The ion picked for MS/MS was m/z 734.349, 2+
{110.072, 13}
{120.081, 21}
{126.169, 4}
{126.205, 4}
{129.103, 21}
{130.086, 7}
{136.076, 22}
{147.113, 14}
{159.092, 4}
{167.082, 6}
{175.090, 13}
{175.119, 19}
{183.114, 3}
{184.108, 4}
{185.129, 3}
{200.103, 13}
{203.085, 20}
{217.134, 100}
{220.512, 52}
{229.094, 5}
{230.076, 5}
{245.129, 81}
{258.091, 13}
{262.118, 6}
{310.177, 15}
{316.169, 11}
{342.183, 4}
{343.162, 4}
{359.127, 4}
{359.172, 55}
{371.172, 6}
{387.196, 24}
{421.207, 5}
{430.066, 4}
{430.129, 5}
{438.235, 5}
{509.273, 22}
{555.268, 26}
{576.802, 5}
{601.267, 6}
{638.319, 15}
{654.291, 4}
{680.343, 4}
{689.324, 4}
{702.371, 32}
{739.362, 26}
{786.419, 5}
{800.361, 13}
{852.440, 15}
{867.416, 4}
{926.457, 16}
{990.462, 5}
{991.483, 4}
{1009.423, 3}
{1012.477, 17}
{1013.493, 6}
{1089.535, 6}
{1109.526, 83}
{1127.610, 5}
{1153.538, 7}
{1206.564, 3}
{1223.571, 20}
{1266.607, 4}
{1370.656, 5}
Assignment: PFNPC(+57.02)LTEAQYK
Assignment confidence: secure
PTMs: carbamidomethylation on C5; Intensity explained: 64%; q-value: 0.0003; Organism: Drosophila melanogaster
Matched peaks: imm. F 120.081; y1-H2O 129.103; y1-NH3 130.086; imm. Y 136.076; y1 147.113; AQ internal 200.103; a2 217.134; b2 245.129; PC(+57.02) internal 258.091; FN internal 262.118; y2 310.177; b3 359.172; PC(+57.02)L internal 371.172; y3-NH3 421.207; y3 438.235; y4 509.273; y9²⁺ 555.268; PC(+57.02)LTE internal 601.267; y5 638.319; y6 739.362; y7 852.440; y8 1012.477; y9 1109.526; y10 1223.571

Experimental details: Derived from Drosophila melanogaster. Experimental condition: material: flight muscle. The enzyme used for digestion was trypsin. Mass spectrometer Q Exactive HF, fragmentation HCD.